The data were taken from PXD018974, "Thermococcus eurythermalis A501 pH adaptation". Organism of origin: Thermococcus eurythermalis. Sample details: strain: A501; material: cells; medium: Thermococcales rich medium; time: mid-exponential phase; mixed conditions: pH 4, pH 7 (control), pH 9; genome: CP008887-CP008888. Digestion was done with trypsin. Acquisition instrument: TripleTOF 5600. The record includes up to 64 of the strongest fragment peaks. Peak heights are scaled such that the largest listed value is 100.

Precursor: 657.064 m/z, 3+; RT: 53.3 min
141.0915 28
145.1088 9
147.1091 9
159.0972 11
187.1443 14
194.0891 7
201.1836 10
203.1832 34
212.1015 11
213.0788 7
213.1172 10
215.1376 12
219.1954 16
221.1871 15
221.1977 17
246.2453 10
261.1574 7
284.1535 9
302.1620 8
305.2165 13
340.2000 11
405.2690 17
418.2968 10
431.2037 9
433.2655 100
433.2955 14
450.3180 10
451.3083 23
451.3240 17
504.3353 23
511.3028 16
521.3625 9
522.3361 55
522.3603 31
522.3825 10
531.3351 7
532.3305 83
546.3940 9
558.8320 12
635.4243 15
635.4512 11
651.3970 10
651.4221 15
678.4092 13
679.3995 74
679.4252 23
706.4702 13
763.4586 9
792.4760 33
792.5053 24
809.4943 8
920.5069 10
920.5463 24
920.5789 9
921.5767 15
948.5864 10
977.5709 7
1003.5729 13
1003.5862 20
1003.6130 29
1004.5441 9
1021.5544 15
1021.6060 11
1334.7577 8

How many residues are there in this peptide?
Length: 12 residues.

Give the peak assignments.
  187.1443 internal-TL-28
  215.1376 internal-TL
  261.1574 internal-FL
  305.2165 tag ion
  405.2690 a1
  433.2655 b1
  451.3240 y1
  504.3353 a2
  522.3603 y2
  532.3305 b2
  635.4512 y3
  651.3970 precursor-17(3+)
  651.4221 a3
  679.3995 b3
  706.4702 y4
  792.5053 b4
  920.5463 b5
  948.5864 y6
  1003.5862 b6-18
  1004.5441 b6-17
  1021.6060 b6
  1334.7577 b9

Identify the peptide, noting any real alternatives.
[iTRAQ8plex]-QVFLQTLEAIAK[iTRAQ8plex] (confidence 0.99)